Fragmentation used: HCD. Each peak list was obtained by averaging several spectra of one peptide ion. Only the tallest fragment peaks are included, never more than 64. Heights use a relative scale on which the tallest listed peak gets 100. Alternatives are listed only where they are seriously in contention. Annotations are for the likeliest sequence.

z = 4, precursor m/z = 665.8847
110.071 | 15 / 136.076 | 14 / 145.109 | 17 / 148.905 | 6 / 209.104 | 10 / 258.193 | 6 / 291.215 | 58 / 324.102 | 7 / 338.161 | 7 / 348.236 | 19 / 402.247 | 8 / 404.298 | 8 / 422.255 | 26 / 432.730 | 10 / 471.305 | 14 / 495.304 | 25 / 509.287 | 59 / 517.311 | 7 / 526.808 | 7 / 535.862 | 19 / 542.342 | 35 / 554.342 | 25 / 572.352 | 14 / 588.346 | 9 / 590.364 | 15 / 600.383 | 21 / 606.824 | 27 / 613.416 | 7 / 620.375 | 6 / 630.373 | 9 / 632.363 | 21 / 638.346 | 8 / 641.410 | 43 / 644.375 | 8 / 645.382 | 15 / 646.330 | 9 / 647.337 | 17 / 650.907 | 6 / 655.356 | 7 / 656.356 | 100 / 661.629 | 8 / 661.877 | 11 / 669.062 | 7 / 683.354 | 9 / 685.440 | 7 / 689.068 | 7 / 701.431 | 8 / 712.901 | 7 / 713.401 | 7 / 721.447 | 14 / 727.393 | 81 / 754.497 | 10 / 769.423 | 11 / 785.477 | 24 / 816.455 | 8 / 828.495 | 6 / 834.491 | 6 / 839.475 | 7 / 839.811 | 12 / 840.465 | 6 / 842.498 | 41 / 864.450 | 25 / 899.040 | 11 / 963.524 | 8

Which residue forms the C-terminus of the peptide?
K, lysine.

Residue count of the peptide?
The peptide is 19 residues long.

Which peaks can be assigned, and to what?
imm H = 110.07 | intact tag = 145.11 | internal HA = 209.10 | b(1) = 258.19 | y(1) = 291.22 | internal K[+144.1021]E = 402.25 | y(2) = 422.26 | y(6)(2+) = 432.73 | b(3) = 471.31 | y(3) = 509.29 | b(7)(2+) = 535.86 | b(4)-H2O = 554.34 | b(4) = 572.35 | b(8)(2+) = 600.38 | y(4)-H2O = 638.35 | internal LK[+144.1021]EE = 644.38 | b(14)(3+) = 645.38 | y(4) = 656.36 | prec-NH3(4+) = 661.63 | prec-NH3(4+) isotope = 661.88 | b(15)(3+) = 669.06 | b(5) = 685.44 | b(10)(2+) = 721.45 | y(5) = 727.39 | b(11)(2+) = 785.48 | b(12)(2+) = 842.50 | y(6) = 864.45 | b(13)(2+) = 899.04

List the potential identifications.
{"[+144.1021]-LVNTILK[+144.1021]EELQNIHAFSMK[+144.1021]": "confident, 99%"}

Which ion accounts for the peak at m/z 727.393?
The peak at m/z 727.393 comes from y(5), that is, the last 5 residues (AFSMK), charge 1+.